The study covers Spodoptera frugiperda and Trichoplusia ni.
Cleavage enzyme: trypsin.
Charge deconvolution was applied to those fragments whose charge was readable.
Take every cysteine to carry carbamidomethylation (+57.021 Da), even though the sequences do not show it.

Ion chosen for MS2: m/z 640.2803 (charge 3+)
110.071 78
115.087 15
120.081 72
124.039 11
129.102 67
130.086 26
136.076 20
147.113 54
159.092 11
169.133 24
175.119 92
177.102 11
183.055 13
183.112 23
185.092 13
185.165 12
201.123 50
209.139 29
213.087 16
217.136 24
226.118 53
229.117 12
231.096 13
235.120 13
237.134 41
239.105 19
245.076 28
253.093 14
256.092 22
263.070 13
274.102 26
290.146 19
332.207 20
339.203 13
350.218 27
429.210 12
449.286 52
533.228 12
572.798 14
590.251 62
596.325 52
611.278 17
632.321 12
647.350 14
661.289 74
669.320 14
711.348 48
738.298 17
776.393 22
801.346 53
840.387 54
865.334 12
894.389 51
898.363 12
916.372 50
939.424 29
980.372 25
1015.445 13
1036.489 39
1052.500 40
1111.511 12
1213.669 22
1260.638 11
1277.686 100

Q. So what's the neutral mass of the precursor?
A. By the relation M = (m/z − 1.00728) × 3, M is 1917.819 Da.

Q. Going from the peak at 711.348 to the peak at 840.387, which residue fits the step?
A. The difference is 129.039, which corresponds to glutamate (E), residue mass 129.043.

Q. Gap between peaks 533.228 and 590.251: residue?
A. Measured gap 57.023 versus residue mass 57.021: a match to glycine (G).

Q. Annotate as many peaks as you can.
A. 175.119 -> y1, 290.146 -> y2, 533.228 -> y4, 590.251 -> y5, 661.289 -> y6, 980.372 -> y9, 237.134 -> b2, 350.218 -> b3, 449.286 -> b4, 596.325 -> b5, 711.348 -> b6, 840.387 -> b7, 1111.511 -> b10, 801.346 -> y8-CH4SO, 916.372 -> y9-CH4SO, 1015.445 -> y10-CH4SO, 332.207 -> b3-H2O, 647.350 -> b6-CH4SO, 776.393 -> b7-CH4SO, 209.139 -> a2, 110.071 -> immonium H

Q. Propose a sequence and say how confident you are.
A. HVLVM[Oxidation]DEVDGM[Oxidation]AGNEDR (99%)

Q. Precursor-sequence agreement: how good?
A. Against the calculated m/z of 640.2805, the error is -0.3 ppm.

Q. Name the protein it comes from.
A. Replication factor C subunit 1 (SFRICE_016820, A0A2H1VJ44, Spodoptera frugiperda), residues 729 to 745 (shared; other genes: 3).